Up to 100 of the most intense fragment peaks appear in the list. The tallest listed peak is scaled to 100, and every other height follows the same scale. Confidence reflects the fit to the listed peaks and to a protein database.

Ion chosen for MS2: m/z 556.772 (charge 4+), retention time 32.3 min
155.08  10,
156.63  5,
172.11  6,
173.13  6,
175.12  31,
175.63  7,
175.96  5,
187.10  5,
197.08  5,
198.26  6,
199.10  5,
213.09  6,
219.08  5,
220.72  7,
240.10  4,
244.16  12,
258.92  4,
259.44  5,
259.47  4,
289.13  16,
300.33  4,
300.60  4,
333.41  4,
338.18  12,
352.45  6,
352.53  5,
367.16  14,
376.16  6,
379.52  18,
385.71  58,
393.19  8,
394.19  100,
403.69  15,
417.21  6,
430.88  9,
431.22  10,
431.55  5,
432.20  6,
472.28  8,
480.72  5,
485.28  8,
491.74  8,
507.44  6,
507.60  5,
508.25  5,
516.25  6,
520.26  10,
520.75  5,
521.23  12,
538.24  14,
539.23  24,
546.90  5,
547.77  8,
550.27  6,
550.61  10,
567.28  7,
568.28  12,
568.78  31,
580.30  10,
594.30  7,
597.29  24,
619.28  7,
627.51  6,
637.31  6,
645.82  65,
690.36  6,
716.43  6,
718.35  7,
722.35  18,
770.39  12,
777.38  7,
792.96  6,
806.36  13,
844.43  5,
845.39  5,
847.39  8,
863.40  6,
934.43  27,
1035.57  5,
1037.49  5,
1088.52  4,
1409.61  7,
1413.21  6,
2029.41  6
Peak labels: 175.12 is y1 | 367.16 is DPGP internal | 379.52 is y11 3+ | 385.71 is y7 2+ | 430.88 is y13 3+ | 431.22 is y13 3+ 13C | 491.74 is y9 2+ | 516.25 is b11 2+ | 520.26 is y10 2+ | 521.23 is PGPDPG internal | 550.27 is b6-H2O | 568.28 is b6 | 568.78 is y11 2+ | 594.30 is PARDPG internal | 597.29 is y12 2+ | 637.31 is y13-NH3 2+ | 645.82 is y13 2+ | 718.35 is y22 3+ | 722.35 is b8 | 847.39 is b19 2+ | 934.43 is b10 | 1088.52 is b12
Suggested sequence: AGPARDPGPDPGPGPDPAARCPR
How sure: 99%
Next best: none found
PTMs: none
Formula: C93H146N32O30S
Calculated mass: 2223.0603 Da
Bonds covered: 11 of 22
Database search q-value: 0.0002
Organism: Homo sapiens

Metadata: Material from Homo sapiens was analysed. Sample details: strain: HEK293; material: cell lysate; extract: GFP-Trap affinity pull-down. Protease for the digest: trypsin. MS instrument: Q Exactive HF-X | fragmentation: HCD.